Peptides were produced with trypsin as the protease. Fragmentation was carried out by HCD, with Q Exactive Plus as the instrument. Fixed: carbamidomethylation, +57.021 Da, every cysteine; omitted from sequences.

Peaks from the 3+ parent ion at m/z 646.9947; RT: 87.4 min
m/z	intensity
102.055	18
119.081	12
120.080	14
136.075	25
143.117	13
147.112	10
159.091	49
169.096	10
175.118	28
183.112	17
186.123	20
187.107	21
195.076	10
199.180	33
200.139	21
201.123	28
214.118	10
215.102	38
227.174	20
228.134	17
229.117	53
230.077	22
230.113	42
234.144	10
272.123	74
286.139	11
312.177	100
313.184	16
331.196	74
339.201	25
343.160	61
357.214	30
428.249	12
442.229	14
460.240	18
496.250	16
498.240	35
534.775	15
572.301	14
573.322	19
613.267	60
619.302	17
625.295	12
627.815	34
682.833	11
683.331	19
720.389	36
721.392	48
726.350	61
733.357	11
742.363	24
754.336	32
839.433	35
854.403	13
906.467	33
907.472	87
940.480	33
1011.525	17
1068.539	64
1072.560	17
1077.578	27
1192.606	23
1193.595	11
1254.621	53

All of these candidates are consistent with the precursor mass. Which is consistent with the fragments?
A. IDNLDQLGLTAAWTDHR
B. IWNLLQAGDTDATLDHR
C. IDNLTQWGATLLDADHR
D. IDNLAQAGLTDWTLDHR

IDNLTQWGATLLDADHR, labeled C.

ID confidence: confident, 99%
Annotation: imm(W) 159.091, y1 175.118, int(LL-CO) 199.180, int(NL-CO) 200.139, a2 201.123, int(LL) 227.174, int(NL) 228.134, b2 229.117, int(DN) 230.077, int(TQ) 230.113, y2 312.177, b3 343.160, y4 498.240, y10++ 534.775, y5 613.267, y11-NH3++ 619.302, y11++ 627.815, y12-H2O++ 682.833, y12-NH3++ 683.331, y6 726.350, y13-H2O++ 733.357, y13++ 742.363, y7 839.433, b7-NH3 854.403, y8 940.480, y9 1011.525, y10 1068.539, y11 1254.621